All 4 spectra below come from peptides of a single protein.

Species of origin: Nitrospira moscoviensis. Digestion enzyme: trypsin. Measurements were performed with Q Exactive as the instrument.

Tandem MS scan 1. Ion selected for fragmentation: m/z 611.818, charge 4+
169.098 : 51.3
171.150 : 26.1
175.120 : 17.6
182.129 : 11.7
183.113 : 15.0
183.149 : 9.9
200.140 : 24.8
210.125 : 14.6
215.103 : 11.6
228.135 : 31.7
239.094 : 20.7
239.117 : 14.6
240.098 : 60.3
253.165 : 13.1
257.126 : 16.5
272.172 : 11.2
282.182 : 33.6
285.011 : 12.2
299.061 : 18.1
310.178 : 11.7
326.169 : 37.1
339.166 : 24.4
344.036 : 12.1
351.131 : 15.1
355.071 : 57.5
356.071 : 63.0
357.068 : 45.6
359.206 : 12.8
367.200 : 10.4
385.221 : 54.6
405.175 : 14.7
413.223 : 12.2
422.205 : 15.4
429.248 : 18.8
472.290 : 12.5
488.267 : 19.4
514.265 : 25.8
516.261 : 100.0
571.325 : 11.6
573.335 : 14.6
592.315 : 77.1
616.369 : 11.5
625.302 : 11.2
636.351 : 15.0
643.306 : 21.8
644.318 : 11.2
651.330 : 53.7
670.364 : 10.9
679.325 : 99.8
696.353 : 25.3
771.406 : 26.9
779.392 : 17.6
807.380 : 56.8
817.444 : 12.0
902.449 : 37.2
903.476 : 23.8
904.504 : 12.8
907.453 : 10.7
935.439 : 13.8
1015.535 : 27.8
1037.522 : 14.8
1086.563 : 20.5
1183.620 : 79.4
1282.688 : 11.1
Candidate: LRDMYQQQVVPALMKEFGYK (near certain, 99%)
Fragment annotation: 516.261 b4, 679.325 b5, 1183.620 y10, 592.315 y10++, 807.380 b6, 385.221 b3, 651.330 a5, 169.098 internal PA, 902.449 y7, 282.182 internal PAL, 228.135 internal QV, 1015.535 y8, 771.406 y6, 514.265 y4, 200.140 internal QV-CO, 643.306 y5, 1086.563 y9, 488.267 a4, 779.392 a6, 257.126 internal QQ, 935.439 b7, 253.165 b2-NH3, 413.223 internal PALM, 310.178 y2, 625.302 y5-H2O, 1282.688 y11, 670.364 internal PALMKE, 907.453 a7, 367.200 y3

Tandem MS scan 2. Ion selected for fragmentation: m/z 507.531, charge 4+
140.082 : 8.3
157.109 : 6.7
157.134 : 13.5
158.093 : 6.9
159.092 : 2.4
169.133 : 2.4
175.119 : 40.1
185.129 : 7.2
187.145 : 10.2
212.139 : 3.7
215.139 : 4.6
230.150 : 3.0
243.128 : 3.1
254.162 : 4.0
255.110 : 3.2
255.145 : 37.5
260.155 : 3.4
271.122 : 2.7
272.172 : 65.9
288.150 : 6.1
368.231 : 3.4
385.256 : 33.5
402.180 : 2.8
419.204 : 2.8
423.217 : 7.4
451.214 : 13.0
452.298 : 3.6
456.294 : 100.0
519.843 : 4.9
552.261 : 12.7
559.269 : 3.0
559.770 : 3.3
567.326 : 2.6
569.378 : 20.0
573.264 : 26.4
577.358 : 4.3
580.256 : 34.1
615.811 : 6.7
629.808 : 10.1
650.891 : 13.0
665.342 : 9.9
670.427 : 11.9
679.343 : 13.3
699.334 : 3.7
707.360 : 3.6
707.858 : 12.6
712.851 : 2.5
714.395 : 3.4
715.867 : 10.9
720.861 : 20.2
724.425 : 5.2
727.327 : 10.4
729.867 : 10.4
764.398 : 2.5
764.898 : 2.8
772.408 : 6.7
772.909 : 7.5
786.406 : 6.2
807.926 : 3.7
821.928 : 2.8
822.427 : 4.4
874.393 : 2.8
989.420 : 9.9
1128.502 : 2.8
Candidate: RMYEFFDRLVTLALPR (near certain, 99%)
Fragment annotation: 456.294 y4, 272.172 y2, 175.119 y1, 255.145 y2-NH3, 580.256 b4, 385.256 y3, 573.264 b8++, 720.861 b11-H2O++, 569.378 y5, 157.134 internal LA-CO, 679.343 b10++, 650.891 y11++, 451.214 b3, 552.261 a4, 670.427 y6, 727.327 b5, 729.867 b11++, 187.145 internal TL-CO, 629.808 b9++, 989.420 b7, 423.217 a3, 185.129 internal LA, 158.093 y1-NH3, 157.109 y1-H2O, 786.406 b12++, 288.150 b2, 724.425 y12++, 519.843 y9++, 215.139 internal TL, 822.427 b13++ M+1, 577.358 y10++, 254.162 y2-H2O, 699.334 a5, 260.155 a2, 368.231 y3-NH3, 419.204 internal FDR, 1128.502 b8-NH3, 874.393 b6, 821.928 b13++, 271.122 b2-NH3

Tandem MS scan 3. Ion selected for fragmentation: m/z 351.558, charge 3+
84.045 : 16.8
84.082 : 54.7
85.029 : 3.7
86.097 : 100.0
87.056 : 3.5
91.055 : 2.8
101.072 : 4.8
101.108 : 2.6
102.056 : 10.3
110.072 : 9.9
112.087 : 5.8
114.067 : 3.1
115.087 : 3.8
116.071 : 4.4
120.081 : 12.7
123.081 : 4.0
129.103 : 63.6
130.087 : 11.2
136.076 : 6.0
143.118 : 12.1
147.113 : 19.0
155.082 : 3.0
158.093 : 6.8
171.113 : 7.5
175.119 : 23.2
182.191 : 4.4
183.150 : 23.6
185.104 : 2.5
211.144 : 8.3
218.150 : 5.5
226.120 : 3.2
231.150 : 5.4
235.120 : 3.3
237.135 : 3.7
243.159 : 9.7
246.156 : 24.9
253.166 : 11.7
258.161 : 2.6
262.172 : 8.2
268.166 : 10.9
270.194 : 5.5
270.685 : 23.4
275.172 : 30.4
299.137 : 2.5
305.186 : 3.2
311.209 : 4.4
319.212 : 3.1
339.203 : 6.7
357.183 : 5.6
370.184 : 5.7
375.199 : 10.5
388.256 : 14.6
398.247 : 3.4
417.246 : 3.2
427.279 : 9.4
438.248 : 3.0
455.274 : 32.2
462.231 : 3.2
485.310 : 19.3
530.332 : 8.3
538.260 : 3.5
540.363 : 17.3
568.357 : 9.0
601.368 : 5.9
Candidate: LRQGLPIGAK (near certain, 99%)
Fragment annotation: 86.097 imm L/I, 129.103 y1-H2O, 84.082 imm K-NH3, 455.274 b4, 275.172 y3, 485.310 y5, 147.113 y1, 540.363 a5, 84.045 imm Q-NH3, 388.256 y4, 253.166 b2-NH3, 130.087 y1-NH3, 268.166 internal GLP, 243.159 y5++, 427.279 a4, 568.357 b5, 339.203 internal PIGA, 112.087 imm R-NH3, 270.194 b2, 218.150 y2, 101.072 imm Q, 438.248 b4-NH3, 101.108 imm K

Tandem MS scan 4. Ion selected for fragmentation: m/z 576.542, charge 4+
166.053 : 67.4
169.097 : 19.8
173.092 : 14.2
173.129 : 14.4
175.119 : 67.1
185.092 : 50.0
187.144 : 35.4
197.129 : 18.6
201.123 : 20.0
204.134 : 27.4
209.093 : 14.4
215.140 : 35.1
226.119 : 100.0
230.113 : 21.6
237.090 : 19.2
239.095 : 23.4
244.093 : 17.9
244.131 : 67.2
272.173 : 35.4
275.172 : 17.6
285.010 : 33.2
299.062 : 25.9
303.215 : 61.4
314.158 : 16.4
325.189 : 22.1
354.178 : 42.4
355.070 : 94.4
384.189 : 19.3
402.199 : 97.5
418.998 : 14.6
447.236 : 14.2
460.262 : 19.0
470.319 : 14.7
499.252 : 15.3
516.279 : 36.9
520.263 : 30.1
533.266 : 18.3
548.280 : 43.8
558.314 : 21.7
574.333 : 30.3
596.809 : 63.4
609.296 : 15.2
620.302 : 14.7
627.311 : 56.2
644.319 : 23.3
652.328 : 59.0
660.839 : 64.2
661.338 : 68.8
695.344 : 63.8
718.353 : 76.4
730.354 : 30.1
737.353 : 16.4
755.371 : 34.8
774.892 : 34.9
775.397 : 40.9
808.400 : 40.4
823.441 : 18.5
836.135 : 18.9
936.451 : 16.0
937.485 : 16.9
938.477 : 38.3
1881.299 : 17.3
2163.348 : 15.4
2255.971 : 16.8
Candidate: KDSAPQQLDQGSEESKFRPR (near certain, 99%)
Fragment annotation: 226.119 b2-H2O, 402.199 b4, 718.353 y12++, 661.338 y11++ M+1, 244.131 b2, 175.119 y1, 660.839 y11++, 596.809 y10++, 652.328 y11-NH3++, 627.311 b6, 354.178 internal PQQ, 775.397 y13++ M+1, 272.173 y2, 774.892 y13++, 755.371 b7, 558.314 y4-NH3, 384.189 b4-H2O, 460.262 y7++, 314.158 b6++, 737.353 b7-H2O, 499.252 b5, 609.296 b6-H2O

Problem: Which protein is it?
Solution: Large ribosomal subunit protein uL5 (rplE, A0A0K2G9J7).

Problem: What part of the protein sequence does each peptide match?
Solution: KDSAPQQLDQGSEESKFRPR (20-39), LRDMYQQQVVPALMKEFGYK (40-59), LRQGLPIGAK (115-124), RMYEFFDRLVTLALPR (131-146).

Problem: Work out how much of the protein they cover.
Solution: That is 66 of 215 residues, so 31%.